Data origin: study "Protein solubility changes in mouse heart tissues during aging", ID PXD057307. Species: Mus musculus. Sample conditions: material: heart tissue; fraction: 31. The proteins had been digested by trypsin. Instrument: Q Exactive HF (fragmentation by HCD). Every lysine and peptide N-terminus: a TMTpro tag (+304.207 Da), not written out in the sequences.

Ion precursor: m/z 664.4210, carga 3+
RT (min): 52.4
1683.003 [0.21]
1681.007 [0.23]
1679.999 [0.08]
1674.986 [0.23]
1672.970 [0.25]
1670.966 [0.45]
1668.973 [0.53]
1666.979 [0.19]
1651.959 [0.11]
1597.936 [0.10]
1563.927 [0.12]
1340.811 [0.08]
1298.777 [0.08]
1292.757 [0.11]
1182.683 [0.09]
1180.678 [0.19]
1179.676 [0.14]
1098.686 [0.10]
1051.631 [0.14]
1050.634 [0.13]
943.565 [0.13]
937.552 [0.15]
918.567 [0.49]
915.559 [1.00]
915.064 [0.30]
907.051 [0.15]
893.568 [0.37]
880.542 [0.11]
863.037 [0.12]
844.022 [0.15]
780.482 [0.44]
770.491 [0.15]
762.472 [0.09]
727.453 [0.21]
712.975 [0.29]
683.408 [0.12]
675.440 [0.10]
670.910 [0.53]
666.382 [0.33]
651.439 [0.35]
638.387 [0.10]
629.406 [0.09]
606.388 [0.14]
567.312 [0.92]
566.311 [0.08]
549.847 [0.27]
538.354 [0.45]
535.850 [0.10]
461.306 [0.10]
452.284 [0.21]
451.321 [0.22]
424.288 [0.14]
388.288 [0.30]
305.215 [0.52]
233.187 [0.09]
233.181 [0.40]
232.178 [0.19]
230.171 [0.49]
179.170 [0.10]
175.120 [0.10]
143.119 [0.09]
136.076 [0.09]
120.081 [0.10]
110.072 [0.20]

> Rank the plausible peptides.
1. FDVKIEIKS 99%

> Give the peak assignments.
120.081 imm. F; 305.215 cleaved tag; 424.288 a1; 452.284 b1; 538.354 y2; 549.847 b4++; 567.312 b2; 606.388 b5++; 638.387 a3; 651.439 y3; 666.382 b3; 670.910 b6++; 675.440 internal-KIE; 712.975 y7++; 727.453 b7++; 762.472 y4-H2O; 770.491 y8++; 780.482 y4; 893.568 y5; 1098.686 b4; 1340.811 b6

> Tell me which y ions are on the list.
y2, y3, y4, y5, y7 and y8.

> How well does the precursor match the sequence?
Since the calculated m/z is 664.4168, the error works out to +6.4 ppm.

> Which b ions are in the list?
b1, b2, b3, b4, b5, b6 and b7.